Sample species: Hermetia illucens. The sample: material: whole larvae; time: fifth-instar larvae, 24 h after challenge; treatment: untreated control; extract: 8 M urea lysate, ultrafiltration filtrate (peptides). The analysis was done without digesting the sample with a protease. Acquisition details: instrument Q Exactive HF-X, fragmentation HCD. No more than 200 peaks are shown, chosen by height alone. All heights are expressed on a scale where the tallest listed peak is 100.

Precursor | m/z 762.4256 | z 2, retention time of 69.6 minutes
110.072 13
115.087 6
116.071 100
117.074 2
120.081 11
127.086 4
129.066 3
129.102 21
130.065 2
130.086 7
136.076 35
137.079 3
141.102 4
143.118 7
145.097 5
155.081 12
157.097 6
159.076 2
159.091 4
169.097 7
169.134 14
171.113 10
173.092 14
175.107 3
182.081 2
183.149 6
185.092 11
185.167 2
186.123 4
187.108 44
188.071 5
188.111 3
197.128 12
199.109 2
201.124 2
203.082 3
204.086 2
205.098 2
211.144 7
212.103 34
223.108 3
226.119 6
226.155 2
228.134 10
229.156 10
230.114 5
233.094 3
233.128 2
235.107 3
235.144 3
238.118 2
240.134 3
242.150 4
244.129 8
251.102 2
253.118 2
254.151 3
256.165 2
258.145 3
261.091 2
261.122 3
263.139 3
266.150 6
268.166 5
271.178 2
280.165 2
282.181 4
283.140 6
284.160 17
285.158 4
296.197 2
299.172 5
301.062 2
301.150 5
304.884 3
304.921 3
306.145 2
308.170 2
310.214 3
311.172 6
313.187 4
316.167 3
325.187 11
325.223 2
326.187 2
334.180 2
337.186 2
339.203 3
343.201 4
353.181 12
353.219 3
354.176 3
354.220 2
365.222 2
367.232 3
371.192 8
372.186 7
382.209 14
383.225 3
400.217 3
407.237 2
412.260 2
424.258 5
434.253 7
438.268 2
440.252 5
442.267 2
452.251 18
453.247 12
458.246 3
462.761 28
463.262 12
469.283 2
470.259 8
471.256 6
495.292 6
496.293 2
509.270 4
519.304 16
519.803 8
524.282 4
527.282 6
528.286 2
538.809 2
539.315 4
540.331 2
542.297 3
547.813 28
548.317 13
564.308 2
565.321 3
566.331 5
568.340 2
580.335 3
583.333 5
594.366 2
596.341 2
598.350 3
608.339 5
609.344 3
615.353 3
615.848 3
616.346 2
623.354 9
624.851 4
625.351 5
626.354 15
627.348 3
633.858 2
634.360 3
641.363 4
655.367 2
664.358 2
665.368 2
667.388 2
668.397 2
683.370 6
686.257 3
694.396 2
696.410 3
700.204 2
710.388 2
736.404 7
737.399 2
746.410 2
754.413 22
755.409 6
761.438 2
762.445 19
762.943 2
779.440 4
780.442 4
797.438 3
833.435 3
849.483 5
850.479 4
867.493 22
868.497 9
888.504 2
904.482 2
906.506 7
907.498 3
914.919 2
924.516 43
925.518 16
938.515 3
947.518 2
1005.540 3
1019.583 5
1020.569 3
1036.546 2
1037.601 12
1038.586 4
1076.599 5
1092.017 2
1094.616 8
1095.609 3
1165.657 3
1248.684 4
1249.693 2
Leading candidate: SPVSVGVGAIGLGATAAP
P(correct): 0.99
Mods: none
Calculated mass: 1522.8355 Da
Explained intensity: 50%
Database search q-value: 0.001
Source protein: Uncharacterized protein (HERILL_LOCUS8684, A0A7R8URU7)
Location: 397-414
Species: Hermetia illucens
Residues whose order the peaks leave open: S1-P2
Interpreted peaks: 116.071 = y1; 187.108 = y2; 924.516 = b11; 212.103 = internal GAT-H2O; 867.493 = b10; 754.413 = b9; 452.251 = b5-H2O; 284.160 = b3; 925.518 = b11 iso1; 626.354 = b7; 173.092 = internal AT; 169.134 = internal PV-CO; 1037.601 = b12; 197.128 = internal PV; 353.181 = b4-H2O; 155.081 = internal AT-H2O; 185.092 = b2; 171.113 = internal IG; 228.134 = internal VGA; 868.497 = b10 iso1; 371.192 = b4; 1094.616 = b13; 470.259 = b5; 244.129 = internal SVG; 906.506 = b11-H2O; 736.404 = b9-H2O; 143.118 = internal IG-CO; 169.097 = y2-H2O; 527.282 = b6; 226.119 = internal SVG-H2O; 683.370 = b8; 266.150 = b3-H2O; 157.097 = a2; 608.339 = b7-H2O; 230.114 = internal GAT; 1019.583 = b12-H2O; 299.172 = internal GAIG; 145.097 = internal AT-CO; 301.150 = internal GATA; 1076.599 = b13-H2O; 440.252 = internal PVSVG; 849.483 = b10-H2O; 285.158 = internal GVGA; 242.150 = internal GAI; 539.315 = internal PVSVGV; 509.270 = b6-H2O; 850.479 = b10-H2O iso1; 1248.684 = b15-H2O; 313.187 = internal VGVG; 609.344 = b7-H2O iso1; 240.134 = y3-H2O; 258.145 = y3; 129.066 = internal GA; 1165.657 = b14; 188.111 = y2 iso1; 117.074 = y1 iso1; 1249.693 = b15-H2O iso1; 528.286 = b6 iso1; 256.165 = a3; 442.267 = a5; 665.368 = b8-H2O